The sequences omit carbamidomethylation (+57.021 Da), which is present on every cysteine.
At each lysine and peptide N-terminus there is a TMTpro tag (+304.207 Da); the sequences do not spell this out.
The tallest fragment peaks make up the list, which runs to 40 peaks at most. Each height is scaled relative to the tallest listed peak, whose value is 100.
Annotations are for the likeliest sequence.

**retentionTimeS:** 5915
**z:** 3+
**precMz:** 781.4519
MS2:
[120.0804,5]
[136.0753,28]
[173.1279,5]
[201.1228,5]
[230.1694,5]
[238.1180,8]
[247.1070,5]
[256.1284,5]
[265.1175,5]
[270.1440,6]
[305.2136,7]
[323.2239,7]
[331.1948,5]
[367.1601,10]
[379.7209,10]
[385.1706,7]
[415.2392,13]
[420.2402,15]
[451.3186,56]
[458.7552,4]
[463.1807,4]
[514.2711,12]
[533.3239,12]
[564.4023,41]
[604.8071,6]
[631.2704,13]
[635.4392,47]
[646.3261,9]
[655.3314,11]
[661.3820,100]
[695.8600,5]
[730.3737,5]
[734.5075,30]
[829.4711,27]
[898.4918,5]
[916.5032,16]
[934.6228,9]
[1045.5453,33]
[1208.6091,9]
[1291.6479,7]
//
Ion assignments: 136.0753 immonium Y | 173.1279 int(TV-CO) | 201.1228 int(TV) | 238.1180 int(PAS-H2O) | 247.1070 int(YT-H2O) | 256.1284 int(PAS) | 265.1175 int(YT) | 305.2136 cleaved tag | 385.1706 int(PASE) | 420.2402 b1 | 451.3186 y1 | 533.3239 b2 | 564.4023 y2 | 635.4392 y3 | 661.3820 b3 | 734.5075 y4 | 829.4711 b5 | 898.4918 b6-H2O | 916.5032 b6 | 934.6228 y6 | 1045.5453 b7 | 1208.6091 b8 | 1291.6479 b9-H2O
Best candidate: N(+0.98)LQPASEYTVSLVAIK
Assignment confidence: 99%
Mods: deamidation on N1
Calculated monoisotopic mass: 2341.3390 Da
Precursor error: -2.2 ppm
Matched intensity: 79%
Cleavages seen: 12 of 15
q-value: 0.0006
Source protein: Fibronectin (FN1, P02751)
Position in protein: 1055-1070
Taxon: Homo sapiens
Observed mass: 2341.334 Da

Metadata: This sample is of Homo sapiens origin. Proteins were proteolysed with trypsin. Instrument and fragmentation method: Orbitrap Exploris 480, HCD.